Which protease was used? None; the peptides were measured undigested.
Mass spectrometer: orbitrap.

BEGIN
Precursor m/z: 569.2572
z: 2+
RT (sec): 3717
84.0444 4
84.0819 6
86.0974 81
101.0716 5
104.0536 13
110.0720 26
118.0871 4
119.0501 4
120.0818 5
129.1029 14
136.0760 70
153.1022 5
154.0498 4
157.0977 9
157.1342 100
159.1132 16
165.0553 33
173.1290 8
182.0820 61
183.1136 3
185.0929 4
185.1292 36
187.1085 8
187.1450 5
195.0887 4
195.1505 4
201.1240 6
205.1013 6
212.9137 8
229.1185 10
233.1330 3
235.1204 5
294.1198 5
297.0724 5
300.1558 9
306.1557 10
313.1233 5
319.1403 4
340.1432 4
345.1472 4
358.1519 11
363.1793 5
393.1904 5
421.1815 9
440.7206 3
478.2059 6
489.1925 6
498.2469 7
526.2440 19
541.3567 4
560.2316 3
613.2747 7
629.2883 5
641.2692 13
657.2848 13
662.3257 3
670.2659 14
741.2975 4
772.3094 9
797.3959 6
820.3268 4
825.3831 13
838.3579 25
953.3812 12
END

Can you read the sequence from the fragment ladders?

Precursor: m/z 569.2572; charge: 2+; neutral mass: 1136.500 Da.

y ions: C-terminus first, starting mass water plus a proton (19.018):
y1 182.0820: +163.0642 = Y
y2 313.1233: +131.0413 = M
y? 670.2659: +357.1426 = a gap of unknown composition
y? 741.2975: +71.0316 = A
y? 838.3579: +97.0604 = P
y? 953.3812: +115.0233 = D
What is left from the last y ion to MH+: 184.13 = a mass that would fit A + L/I

b ladder as read from the N-terminus, with a proton (1.007) as the base:
b2 185.1292: +184.1219 = a mass that would fit A + L/I
b3 300.1558: +115.0266 = D
b? 662.3257: +362.1699 = a gap of unknown composition
b? 825.3831: +163.0574 = Y
(MH+ - H2O) less the final b ion: 294.11 = a mass that would fit F + M(+15.99), or M + Y

Across the two ladders, b 662.3257 to the complement of y 670.2659: 194.08 = a mass that would fit G + H

Putting the steps together: <184.1219>DPA<194.08>YMY. This is not a full sequence.

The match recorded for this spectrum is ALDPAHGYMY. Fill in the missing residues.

AL weighs 184.121, for the gap of 184.1219.
HG weighs 194.080, for the gap of 194.08.
The peptide's calculated mass is 1136.496 Da.

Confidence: confident, 99%
Marked peaks:
immonium L/I 86.0974
immonium M 104.0536
immonium H 110.0720
immonium Y 136.0760
a2 157.1342
y1 182.0820
b2 185.1292
int. HG 195.0887
int. LD-CO 201.1240
int. LD 229.1185
b3 300.1558
int. PAH 306.1557
y2 313.1233
int. HGY 358.1519
int. PAHG 363.1793
int. DPAH 421.1815
int. HGYM 489.1925
int. PAHGY 526.2440
int. PAHGYM 657.2848
b7 662.3257
y5 670.2659
y6 741.2975
a8 797.3959
b8 825.3831
y7 838.3579
y8 953.3812